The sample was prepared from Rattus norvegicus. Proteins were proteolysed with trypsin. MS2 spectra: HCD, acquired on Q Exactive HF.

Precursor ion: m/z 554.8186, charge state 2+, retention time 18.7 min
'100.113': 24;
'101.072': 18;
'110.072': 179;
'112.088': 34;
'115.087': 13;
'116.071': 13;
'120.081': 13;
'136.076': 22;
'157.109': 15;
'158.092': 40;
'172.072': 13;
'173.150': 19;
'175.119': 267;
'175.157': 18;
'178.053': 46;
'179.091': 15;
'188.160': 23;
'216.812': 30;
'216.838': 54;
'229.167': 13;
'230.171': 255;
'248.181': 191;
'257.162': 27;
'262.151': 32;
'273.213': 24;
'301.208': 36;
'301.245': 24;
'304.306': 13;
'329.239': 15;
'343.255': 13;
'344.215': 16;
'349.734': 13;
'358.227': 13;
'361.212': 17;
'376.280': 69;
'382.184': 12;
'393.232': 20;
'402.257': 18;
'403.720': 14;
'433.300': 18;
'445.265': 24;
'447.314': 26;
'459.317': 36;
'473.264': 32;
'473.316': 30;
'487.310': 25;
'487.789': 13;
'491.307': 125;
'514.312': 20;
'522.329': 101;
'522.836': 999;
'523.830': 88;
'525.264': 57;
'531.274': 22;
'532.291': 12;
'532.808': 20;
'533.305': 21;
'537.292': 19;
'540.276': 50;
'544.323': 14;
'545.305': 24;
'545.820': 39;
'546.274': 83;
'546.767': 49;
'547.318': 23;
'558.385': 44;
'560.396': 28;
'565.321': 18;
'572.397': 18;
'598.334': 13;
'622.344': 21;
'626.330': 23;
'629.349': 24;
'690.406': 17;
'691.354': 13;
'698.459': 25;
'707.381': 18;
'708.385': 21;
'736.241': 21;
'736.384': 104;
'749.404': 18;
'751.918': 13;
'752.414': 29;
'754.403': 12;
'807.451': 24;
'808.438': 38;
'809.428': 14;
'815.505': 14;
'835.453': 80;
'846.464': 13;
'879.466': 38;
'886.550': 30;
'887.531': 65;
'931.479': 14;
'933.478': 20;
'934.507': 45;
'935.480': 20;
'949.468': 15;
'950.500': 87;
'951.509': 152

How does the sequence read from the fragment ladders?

With m/z 554.8186 and charge 2+, the precursor has a neutral mass of 1107.623 Da.

y series from the C-terminal end, starting value H2O + H+ (19.018):
y1 175.119: +156.101 = R
y(n) 544.323: +369.204 = an unresolved gap
y(n) 707.381: +163.058 = Y
y(n) 808.438: +101.057 = T
Beyond the last y ion, up to the whole peptide (MH+): 300.19 = A with the terminal +229.16

b series (read from the N-terminus; start 1.007, a proton):
b1 301.208: +300.201 = A with the terminal +229.16
b2 402.257: +101.049 = T
b3 565.321: +163.064 = Y
b4 622.344: +57.023 = G
b5 736.384: +114.040 = N
b6 835.453: +99.069 = V
b7 934.507: +99.054 = V
MH+ - H2O - last b ion: 156.11 = R

We match the spectrum to (tmt)-ATYGNVVR, calculated mass 1107.624 Da.

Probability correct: 99%
What each peak is: imm(R-NH3) (112.088), imm(Y) (136.076), y1-H2O (157.109), y1-NH3 (158.092), y1 (175.119), cleaved tag (230.171), y2-NH3 (257.162), a1 (273.213), b1 (301.208), b2 (402.257), y5 (544.323), prec-H2O^2+ (545.820), b3-H2O (547.318), b3 (565.321), b4 (622.344), y6 (707.381), a5 (708.385), b5 (736.384), y7 (808.438), b6 (835.453), b7 (934.507)